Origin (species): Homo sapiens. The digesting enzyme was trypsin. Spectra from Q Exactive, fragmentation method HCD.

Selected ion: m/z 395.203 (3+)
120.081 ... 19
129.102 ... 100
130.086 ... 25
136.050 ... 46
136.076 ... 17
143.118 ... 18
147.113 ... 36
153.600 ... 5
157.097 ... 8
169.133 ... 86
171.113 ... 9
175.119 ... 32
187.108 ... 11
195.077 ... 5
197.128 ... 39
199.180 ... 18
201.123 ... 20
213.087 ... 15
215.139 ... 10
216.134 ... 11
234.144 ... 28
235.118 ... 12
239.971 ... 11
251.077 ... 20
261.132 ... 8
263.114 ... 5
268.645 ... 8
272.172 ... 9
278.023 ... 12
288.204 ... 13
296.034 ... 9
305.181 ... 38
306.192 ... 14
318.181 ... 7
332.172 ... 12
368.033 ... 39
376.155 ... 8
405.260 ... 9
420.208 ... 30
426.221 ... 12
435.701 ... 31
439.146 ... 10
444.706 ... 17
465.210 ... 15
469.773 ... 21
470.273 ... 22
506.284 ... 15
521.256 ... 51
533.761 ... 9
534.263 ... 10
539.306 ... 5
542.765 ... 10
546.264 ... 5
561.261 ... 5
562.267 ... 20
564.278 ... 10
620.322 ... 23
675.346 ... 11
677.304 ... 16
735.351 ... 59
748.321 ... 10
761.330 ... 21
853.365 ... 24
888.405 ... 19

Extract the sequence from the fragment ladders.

The precursor at m/z 395.203 with charge 3+ has a neutral mass of 1182.587 Da.

y ladder from the C-terminus, baseline water + proton = 19.018:
y1 147.113: +128.095 = K
y2 234.144: +87.031 = S
y3 305.181: +71.037 = A
y4 420.208: +115.027 = D
y5 521.256: +101.048 = T
y6 620.322: +99.066 = V
y7 735.351: +115.029 = D
y8 888.405: +153.054 = H(+15.99)
End of the y ladder to MH+: 295.19 = an unassigned stretch

b ions, from the N-terminus, starting at a proton (1.007):
b2 197.128: +196.121 = a gap consistent with P + V
b? 564.278: +367.150 = an unassigned stretch

Given the precursor mass, the b ion at 197.128 and the y ion at 888.405 break bonds that are 99.07 apart: V

Result: (196.121 Da)VH[Oxidation]DVTDASK, incomplete where a mass is shown.

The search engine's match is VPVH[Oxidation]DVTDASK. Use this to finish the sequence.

Gap 196.121 -> VP (196.121)
Its calculated mass is 1182.588 Da, and the precursor gives 1182.587.

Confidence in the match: highly likely
Annotated peaks: 147.11 [y1] | 234.14 [y2] | 305.18 [y3] | 420.21 [y4] | 521.26 [y5] | 261.13 [y5^2] | 620.32 [y6] | 735.35 [y7] | 888.41 [y8] | 444.71 [y8^2] | 542.77 [y10^2] | 197.13 [b2] | 564.28 [b5] | 129.10 [y1-H2O] | 130.09 [y1-NH3] | 216.13 [y2-H2O] | 435.70 [y8-H2O^2] | 533.76 [y10-H2O^2] | 546.26 [b5-H2O] | 169.13 [a2] | 201.12 [int(VT)] | 465.21 [int(PVH[Oxidation]D)] | 534.26 [y10-H2O^2 iso1]